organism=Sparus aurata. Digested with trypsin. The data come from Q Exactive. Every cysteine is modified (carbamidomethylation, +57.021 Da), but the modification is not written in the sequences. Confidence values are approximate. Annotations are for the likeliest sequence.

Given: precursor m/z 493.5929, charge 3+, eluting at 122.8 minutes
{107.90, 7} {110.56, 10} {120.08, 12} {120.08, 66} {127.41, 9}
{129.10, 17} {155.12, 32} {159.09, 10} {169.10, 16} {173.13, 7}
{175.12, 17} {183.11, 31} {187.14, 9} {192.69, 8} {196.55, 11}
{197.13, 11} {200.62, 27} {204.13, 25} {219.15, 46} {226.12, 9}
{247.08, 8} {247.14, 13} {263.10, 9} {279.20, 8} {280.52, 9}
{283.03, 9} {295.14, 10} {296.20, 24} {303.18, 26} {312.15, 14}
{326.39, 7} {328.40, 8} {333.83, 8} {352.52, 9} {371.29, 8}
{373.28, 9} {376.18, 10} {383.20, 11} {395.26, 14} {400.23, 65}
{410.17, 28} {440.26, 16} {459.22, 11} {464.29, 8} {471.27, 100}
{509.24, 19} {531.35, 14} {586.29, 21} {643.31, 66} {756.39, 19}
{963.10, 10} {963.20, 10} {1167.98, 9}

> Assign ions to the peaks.
- y1 +R, 175.12
- y3 +AG, 303.18
- y4 +P, 400.23
- y4^2, 200.62
- y5 +A, 471.27
- y6 +D, 586.29
- y7 +G, 643.31
- y8 +I, 756.39
- b2 +VF, 247.14
- b4 +FD, 509.24
- y4-17, 383.20
- a2, 219.15
- AP internal, 169.10
- PAG internal, 226.12
- FD internal, 263.10
- FF internal, 295.14
- FDI internal, 376.18
- FFD internal, 410.17
- imm(F), 120.08

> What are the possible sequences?
VFFDITIGDAPAGR
Match confidence: 99%

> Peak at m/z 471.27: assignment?
The peak at m/z 471.27 comes from y5, that is, the last 5 residues (APAGR), charge 1+.

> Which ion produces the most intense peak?
The identity of the m/z 471.27 peak is y5: the last 5 residues (APAGR), charge 1+.